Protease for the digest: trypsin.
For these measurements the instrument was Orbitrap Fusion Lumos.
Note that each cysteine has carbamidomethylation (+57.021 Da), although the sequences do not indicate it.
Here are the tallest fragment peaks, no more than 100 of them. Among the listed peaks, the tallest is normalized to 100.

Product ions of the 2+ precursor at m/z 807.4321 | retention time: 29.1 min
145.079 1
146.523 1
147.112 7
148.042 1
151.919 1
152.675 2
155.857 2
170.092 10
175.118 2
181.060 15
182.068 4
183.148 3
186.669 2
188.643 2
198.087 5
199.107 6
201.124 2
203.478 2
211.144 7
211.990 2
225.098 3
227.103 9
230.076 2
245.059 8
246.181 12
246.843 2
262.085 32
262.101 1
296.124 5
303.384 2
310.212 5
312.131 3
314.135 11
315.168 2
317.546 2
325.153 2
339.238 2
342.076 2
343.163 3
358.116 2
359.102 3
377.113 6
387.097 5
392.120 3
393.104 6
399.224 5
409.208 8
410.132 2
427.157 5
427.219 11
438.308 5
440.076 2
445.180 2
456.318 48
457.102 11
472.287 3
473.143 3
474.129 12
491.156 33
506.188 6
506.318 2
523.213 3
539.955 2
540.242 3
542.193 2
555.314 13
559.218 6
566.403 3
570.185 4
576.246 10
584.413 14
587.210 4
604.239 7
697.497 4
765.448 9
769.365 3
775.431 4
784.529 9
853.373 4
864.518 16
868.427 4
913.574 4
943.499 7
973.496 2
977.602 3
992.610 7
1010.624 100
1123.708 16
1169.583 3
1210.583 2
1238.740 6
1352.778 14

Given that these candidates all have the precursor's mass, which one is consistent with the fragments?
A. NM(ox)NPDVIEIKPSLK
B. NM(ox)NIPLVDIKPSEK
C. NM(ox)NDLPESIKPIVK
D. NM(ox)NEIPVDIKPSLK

The answer is C. For the b and y ions, the match counts are 4 for A, 4 for B, 14 for C and 4 for D.

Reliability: 0.99
Assignments:
147.112 y1
183.148 LP-CO internal
198.087 b2-CH4SO
199.107 PE-CO internal
201.124 SI internal
211.144 LP internal
227.103 PE internal
230.076 ND internal
245.059 b2-NH3
246.181 y2
262.085 b2
296.124 PES-H2O internal
310.212 PIV internal
312.131 b3-CH4SO
314.135 PES internal
339.238 IKP internal
343.163 NDL internal
358.116 b3-H2O
359.102 b3-NH3
377.113 M(ox)ND internal
427.157 b4-CH4SO
427.219 LPES internal
438.308 y4-H2O
456.318 y4
473.143 b4-H2O
474.129 b4-NH3
491.156 b4
540.242 b5-CH4SO
555.314 PESIK internal
576.246 a5
584.413 y5
587.210 b5-NH3
604.239 b5
697.497 y6
775.431 p-CH4SO++
784.529 y7
853.373 b8-CH4SO
913.574 y8
992.610 y9-H2O
1010.624 y9
1123.708 y10
1238.740 y11
1352.778 y12